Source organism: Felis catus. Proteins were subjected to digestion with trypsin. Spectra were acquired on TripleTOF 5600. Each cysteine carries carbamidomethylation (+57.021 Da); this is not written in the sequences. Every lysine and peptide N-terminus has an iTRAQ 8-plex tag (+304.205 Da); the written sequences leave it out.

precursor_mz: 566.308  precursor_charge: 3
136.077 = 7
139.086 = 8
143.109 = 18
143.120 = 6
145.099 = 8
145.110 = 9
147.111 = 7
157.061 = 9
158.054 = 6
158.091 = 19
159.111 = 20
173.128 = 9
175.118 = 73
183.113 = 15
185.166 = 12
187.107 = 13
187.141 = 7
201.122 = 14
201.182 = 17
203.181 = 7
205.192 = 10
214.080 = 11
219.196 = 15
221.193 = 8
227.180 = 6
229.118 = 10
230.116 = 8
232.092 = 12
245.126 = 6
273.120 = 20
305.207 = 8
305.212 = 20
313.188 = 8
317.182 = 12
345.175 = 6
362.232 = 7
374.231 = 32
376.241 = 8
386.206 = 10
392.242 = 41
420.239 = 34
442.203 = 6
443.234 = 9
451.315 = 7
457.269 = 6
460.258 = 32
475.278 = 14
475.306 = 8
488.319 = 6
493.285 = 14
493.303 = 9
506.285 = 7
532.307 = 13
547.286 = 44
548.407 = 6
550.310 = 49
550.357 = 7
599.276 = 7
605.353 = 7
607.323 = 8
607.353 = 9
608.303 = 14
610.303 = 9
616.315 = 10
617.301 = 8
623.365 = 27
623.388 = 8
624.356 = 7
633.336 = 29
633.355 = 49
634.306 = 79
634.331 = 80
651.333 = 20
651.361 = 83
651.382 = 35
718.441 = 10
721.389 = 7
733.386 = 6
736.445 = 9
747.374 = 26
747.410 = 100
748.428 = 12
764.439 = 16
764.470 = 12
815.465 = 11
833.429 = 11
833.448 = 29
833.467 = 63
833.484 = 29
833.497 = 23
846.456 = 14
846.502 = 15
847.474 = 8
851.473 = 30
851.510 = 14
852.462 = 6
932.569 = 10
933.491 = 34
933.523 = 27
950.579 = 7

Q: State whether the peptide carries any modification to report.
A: The answer is no.

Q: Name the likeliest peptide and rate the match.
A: STGTISVISSGLDR
Probability correct: 0.99

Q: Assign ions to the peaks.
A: 158.091 [y1-NH3], 159.111 [SV-CO internal], 173.128 [IS-CO internal], 175.118 [y1], 183.113 [IS-H2O internal], 187.107 [SV internal], 201.122 [IS internal], 214.080 [SSG-H2O internal], 229.118 [LD internal], 232.092 [SSG internal], 273.120 [y2-NH3], 305.212 [intact tag], 345.175 [ISSG internal], 386.206 [y3-NH3], 392.242 [b1], 460.258 [y4], 475.278 [b2-H2O], 493.285 [b2], 532.307 [b3-H2O], 547.286 [y5], 550.310 [b3], 616.315 [y6-H2O], 617.301 [y6-NH3], 623.365 [a4], 633.355 [b4-H2O], 634.306 [y6], 651.361 [b4], 736.445 [a5], 747.410 [y7], 764.439 [b5], 833.467 [b6-H2O], 846.456 [y8], 851.473 [b6], 933.491 [y9]

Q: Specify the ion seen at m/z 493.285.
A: The ion b2 accounts for m/z 493.285: the first 2 residues (ST), charge 1+.

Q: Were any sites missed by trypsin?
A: Count: 0.